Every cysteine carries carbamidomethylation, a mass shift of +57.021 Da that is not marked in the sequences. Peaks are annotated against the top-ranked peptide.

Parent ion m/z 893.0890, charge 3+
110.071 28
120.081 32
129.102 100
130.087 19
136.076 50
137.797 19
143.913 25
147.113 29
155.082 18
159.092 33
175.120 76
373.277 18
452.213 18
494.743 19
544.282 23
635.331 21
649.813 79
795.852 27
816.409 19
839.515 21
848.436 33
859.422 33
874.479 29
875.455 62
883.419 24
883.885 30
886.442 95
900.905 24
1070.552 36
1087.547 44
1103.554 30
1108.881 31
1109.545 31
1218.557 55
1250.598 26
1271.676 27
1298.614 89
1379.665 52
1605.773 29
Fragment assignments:
- 147.113: y1+ +K
- 886.442: y8+
- 1298.614: y11+ +PEW
- 649.813: y11++
- 795.852: y13++ +YE
- 1218.557: y20++
- 859.422: b7+
- 494.743: b8++ +E
- 1087.547: b9+ +V
- 544.282: b9++
- 1250.598: b10+ +Y
- 1379.665: b11+ +E
- 1605.773: b13+ +PE
- 129.102: y1-H2O+
- 130.087: y1-NH3+
- 900.905: y15-H2O++
- 155.082: internal PG
- 136.076: Imm-Y
- 159.092: Imm-W
Top candidate: KLSECLQEVYEPEWPGRDEANK
Conf.: fairly high
Alternative assignments: none in contention
Modified residues: only the fixed ones
Formula: C116H177N31O40S
Error: -1.4 ppm
Bond coverage: 9 of 21

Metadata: The study's record names Homo sapiens and Mus musculus. Digestion protease: trypsin. Fragmented by HCD.